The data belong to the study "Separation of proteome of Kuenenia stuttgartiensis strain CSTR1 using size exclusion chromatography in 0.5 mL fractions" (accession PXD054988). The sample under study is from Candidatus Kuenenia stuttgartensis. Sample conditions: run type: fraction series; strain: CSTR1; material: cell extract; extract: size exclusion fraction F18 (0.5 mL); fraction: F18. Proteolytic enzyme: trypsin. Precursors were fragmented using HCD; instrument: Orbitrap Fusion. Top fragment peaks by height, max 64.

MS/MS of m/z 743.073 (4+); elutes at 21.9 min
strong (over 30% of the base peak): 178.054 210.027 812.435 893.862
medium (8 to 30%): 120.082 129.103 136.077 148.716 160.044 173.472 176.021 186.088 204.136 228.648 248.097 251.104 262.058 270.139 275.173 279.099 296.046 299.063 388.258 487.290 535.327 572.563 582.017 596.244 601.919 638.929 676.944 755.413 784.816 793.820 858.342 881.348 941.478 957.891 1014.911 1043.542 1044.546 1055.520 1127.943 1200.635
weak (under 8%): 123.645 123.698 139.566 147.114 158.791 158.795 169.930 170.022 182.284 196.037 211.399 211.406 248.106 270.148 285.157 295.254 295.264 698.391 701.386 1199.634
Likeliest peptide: DYTHSNYSQEHSHEAQNEGGYFLAGK - 99%
Modified residues: none | Chemical formula: C128H177N37O46 | Calculated monoisotopic mass: 2968.2648 Da | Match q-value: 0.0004 | Species: Kuenenia stuttgartiensis
Fragment ions: immonium F 120.082, y1-H2O+ 129.103, immonium Y 136.077, y1+ 147.114, y2+ 204.136, a2+ 251.104, y3+ 275.173, b2+ 279.099, y4+ 388.258, y5+ 535.327, b14+++ 572.563, b15+++ 596.244, b16+++ 638.929, b17+++ 676.944, y6+ 698.391, y7+ 755.413, b13-H2O++ 784.816, b13++ 793.820, y8+ 812.435, b14++ 858.342, b7+ 881.348, b15++ 893.862, y9+ 941.478, b16++ 957.891, b17++ 1014.911, y10+ 1055.520, b20-NH3++ 1127.943